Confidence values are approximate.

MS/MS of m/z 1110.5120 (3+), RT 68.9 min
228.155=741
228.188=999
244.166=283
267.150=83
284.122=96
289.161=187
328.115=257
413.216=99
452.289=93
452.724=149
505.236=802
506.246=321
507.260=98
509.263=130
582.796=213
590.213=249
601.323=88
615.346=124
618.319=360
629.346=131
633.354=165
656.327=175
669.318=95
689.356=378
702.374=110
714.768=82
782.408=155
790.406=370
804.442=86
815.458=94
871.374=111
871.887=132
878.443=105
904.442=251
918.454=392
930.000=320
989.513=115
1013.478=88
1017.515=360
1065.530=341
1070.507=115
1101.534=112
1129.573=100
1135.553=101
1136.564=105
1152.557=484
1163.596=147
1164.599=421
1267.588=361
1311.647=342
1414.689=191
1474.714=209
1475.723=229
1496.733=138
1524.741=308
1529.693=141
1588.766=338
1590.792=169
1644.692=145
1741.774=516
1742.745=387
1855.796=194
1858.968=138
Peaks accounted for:
289.16: y2
505.24: y4
618.32: y5
689.36: y6
790.41: y7
918.45: y8
1065.53: y9
1152.56: y10
1267.59: y11
1529.69: y13
1644.69: y14
1741.77: y15
871.37: y15 2+
1855.80: y16
629.35: b5
904.44: b7
452.72: b7 2+
1017.52: b8
509.26: b8 2+
1164.60: b9
582.80: b9 2+
1311.65: b10
656.33: b10 2+
1474.71: b11
1588.77: b12
1135.55: y10-NH3
328.12: int(PDD)
1136.56: y10-NH3 isotope
1475.72: b11 isotope
Proposed sequence: RFPVEM[Oxidation]QIFFYNPDDFDSFQTAISENR
Probability correct: 99%
Formula: C151H213N37O47S
Calculated monoisotopic mass: 3328.5135 Da
Explained intensity: 55%
Bonds covered: 18 of 26
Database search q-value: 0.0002
Protein match: Receptor-type tyrosine-protein phosphatase gamma (PTPRG, P23470)
Residues: 169-195
Neutral mass: 3328.514 Da
Order not shown by the fragments: R1-E5, M6-Q7, D15-F16, S24-E25, N26-R27

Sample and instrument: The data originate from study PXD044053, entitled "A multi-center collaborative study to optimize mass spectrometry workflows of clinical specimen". Sample source (organism): Homo sapiens. Enzymatic digestion was performed using trypsin. The peptide ions were fragmented by HCD.